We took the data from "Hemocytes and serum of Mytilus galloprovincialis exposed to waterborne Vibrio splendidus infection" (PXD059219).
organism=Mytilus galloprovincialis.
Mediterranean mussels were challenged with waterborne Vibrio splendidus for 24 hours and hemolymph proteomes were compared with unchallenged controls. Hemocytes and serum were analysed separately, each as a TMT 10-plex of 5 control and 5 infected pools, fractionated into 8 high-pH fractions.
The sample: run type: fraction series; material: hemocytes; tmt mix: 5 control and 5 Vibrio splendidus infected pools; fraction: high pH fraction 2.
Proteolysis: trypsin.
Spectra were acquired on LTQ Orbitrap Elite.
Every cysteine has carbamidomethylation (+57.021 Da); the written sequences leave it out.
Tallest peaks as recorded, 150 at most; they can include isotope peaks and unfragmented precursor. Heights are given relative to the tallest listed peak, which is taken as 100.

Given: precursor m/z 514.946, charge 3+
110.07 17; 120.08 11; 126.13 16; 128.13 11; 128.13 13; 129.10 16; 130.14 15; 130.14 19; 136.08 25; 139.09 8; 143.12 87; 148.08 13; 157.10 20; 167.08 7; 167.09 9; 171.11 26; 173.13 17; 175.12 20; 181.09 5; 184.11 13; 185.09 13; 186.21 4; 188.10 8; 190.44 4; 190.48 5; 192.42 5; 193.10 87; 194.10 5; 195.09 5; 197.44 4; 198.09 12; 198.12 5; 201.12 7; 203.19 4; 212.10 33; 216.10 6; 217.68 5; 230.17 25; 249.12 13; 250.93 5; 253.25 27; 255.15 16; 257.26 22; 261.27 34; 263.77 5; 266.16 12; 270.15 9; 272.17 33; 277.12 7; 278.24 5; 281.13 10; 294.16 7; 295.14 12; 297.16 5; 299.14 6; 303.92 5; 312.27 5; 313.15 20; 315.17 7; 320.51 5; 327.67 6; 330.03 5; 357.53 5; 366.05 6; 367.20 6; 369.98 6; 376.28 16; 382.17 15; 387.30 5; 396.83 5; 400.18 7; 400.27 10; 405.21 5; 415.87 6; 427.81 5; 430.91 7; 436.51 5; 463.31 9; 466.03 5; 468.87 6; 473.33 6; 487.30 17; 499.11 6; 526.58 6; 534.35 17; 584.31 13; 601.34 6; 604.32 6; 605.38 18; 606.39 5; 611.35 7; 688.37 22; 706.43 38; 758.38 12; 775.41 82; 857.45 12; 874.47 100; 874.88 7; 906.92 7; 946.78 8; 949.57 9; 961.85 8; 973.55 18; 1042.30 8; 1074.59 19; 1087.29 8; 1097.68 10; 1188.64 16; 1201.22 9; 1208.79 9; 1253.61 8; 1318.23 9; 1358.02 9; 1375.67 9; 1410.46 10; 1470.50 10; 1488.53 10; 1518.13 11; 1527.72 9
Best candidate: AVSPNTVVSSNSKPR (99%)
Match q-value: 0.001
Source protein: LIM domain-binding protein 3 (MGAL_10B062920, A0A8B6DNG4)
Protein positions: 105-119
Organism: Mytilus galloprovincialis
Observed mass: 1541.816 Da
Matched peaks: 874.47 -> y8; 143.12 -> a2; 775.41 -> y7; 272.17 -> y2; 171.11 -> b2; 688.37 -> y6; 313.15 -> PNT internal; 175.12 -> y1; 1074.59 -> y10; 973.55 -> y9; 487.30 -> y4; 255.15 -> y2-NH3; 1188.64 -> y11; 584.31 -> y5-NH3; 857.45 -> y8-NH3; 295.14 -> PNT-H2O internal; 758.38 -> y7-NH3; 281.13 -> SPN-H2O internal; 400.27 -> y3; 400.18 -> SPNT internal; 315.17 -> NTV internal; 299.14 -> SPN internal; 601.34 -> y5; 297.16 -> NTV-H2O internal